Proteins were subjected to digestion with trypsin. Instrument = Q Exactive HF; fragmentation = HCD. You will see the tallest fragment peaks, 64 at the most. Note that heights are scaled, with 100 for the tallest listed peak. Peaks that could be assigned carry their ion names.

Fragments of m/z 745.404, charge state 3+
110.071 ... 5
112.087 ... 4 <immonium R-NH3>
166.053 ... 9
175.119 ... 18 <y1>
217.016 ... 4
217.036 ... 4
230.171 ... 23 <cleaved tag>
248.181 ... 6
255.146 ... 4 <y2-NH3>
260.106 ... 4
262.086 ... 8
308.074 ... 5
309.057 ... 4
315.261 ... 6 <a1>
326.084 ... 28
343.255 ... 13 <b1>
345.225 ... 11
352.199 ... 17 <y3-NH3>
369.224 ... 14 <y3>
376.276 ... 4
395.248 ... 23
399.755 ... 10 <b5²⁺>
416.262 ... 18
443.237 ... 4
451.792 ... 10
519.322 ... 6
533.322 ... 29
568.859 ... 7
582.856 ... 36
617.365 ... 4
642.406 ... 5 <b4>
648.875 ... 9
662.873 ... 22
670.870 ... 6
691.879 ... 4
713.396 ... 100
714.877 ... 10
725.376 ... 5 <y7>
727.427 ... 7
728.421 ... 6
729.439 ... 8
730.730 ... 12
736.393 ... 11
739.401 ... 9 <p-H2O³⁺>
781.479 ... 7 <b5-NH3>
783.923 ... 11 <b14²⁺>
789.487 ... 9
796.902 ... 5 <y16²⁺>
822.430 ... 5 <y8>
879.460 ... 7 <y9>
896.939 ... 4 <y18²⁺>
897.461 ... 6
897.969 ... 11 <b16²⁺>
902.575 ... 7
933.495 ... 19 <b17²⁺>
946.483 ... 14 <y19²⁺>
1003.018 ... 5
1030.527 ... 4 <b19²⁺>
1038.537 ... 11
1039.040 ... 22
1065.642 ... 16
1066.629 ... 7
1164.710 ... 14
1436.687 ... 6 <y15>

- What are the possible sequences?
  (+229.16)-IVAERPGTNSTGPGPMAPPR [almost certain, 99%]

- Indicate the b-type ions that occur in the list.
  b1, b4, b5, b14, b16, b17 and b19.

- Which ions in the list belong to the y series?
  y1, y3, y7, y8, y9, y15, y16, y18 and y19.